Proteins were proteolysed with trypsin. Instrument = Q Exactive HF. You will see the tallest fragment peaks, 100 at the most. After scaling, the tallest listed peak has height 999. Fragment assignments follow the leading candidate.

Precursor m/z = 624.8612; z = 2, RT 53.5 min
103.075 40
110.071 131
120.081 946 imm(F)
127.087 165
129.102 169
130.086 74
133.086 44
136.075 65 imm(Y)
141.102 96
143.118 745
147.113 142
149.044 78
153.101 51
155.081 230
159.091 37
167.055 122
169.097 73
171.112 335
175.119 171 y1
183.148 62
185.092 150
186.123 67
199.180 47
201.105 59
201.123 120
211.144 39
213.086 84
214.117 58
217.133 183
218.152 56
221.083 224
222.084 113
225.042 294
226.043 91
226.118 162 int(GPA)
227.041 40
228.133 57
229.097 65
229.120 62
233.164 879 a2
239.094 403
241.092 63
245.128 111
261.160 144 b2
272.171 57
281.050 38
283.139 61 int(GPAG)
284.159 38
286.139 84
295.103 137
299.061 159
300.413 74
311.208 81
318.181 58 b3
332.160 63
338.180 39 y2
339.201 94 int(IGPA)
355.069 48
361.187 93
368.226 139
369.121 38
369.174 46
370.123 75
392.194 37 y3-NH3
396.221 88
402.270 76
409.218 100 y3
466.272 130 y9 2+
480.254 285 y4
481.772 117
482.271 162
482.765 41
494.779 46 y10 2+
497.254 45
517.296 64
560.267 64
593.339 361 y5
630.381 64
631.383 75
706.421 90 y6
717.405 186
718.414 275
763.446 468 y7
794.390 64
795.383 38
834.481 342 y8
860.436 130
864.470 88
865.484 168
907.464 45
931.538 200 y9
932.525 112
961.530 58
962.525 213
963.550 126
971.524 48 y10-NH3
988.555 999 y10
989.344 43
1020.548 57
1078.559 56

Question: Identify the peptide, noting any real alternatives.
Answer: FIGPAGLLAAYR, secure
Probably co-isolated: GIDPFSLDALAK [z=2] - 147.11 [y1], 171.11 [b2], 286.14 [b3], 402.27 [y4], 517.30 [y5], 630.38 [y6], 961.53 [y9]